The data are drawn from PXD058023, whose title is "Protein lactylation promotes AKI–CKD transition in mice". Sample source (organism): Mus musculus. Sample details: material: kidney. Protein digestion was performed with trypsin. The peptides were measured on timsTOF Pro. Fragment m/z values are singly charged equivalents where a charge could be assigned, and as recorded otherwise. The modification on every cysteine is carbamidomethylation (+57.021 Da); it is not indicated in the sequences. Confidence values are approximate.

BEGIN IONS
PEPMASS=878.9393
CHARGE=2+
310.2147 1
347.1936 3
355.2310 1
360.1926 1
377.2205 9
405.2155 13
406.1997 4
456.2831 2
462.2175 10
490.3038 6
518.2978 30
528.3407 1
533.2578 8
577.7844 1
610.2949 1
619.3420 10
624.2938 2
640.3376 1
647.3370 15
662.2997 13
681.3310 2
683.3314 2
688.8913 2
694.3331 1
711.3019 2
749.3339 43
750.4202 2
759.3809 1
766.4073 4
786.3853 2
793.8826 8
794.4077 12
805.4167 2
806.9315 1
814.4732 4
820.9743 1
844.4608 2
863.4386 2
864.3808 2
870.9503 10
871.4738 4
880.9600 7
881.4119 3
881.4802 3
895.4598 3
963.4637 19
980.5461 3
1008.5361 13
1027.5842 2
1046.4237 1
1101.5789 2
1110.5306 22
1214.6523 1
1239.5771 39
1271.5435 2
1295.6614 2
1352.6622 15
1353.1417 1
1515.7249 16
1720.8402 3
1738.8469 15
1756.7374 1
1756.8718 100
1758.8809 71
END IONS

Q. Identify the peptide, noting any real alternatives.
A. GIAYIEFK(hib)SEADAEK
ID confidence: probable
Runners-up: none

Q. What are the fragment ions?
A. 347.1936 y3 | 377.2205 a4 | 405.2155 b4 | 406.1997 YIE internal | 462.2175 y4 | 490.3038 a5 | 518.2978 b5 | 533.2578 y5 | 619.3420 a6 | 647.3370 b6 | 662.2997 y6 | 749.3339 y7 | 793.8826 y13++ | 794.4077 b7 | 963.4637 y8 | 980.5461 a8 | 1008.5361 b8 | 1110.5306 y9 | 1239.5771 y10 | 1295.6614 b11 | 1352.6622 y11 | 1515.7249 y12 | 1756.8718 parent

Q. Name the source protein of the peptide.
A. Nucleolin (Ncl, P09405), residues 432 to 446.

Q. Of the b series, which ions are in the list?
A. b4, b5, b6, b7, b8 and b11.